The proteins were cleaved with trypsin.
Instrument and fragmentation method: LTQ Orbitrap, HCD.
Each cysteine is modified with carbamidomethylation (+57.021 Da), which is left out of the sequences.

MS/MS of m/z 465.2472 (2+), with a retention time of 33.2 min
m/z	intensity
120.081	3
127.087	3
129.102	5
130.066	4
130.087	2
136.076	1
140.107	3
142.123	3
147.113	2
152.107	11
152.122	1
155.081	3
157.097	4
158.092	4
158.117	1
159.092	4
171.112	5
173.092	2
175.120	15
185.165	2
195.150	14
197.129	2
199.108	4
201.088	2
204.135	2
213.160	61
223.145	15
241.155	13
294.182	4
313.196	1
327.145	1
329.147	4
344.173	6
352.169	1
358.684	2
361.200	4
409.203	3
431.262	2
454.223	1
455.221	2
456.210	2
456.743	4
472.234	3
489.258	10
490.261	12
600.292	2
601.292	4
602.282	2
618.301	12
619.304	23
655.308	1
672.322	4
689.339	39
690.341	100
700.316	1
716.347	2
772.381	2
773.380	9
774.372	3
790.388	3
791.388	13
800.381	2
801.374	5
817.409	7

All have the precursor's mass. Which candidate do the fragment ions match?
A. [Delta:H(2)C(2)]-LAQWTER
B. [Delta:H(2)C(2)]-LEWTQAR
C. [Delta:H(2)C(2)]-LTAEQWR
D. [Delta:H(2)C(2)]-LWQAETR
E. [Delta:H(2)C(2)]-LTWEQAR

Answer: C

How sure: 0.85
Ion assignments: 140.107 b1, 155.081 int(TA-H2O), 158.092 y1-NH3, 159.092 Imm-W, 173.092 int(TA), 175.120 y1, 201.088 int(AE), 213.160 a2, 223.145 b2-H2O, 241.155 b2, 294.182 b3-H2O, 329.147 int(AEQ), 344.173 y2-NH3, 361.200 y2, 472.234 y3-NH3, 489.258 y3, 600.292 y4-H2O, 618.301 y4, 689.339 y5, 772.381 y6-H2O, 790.388 y6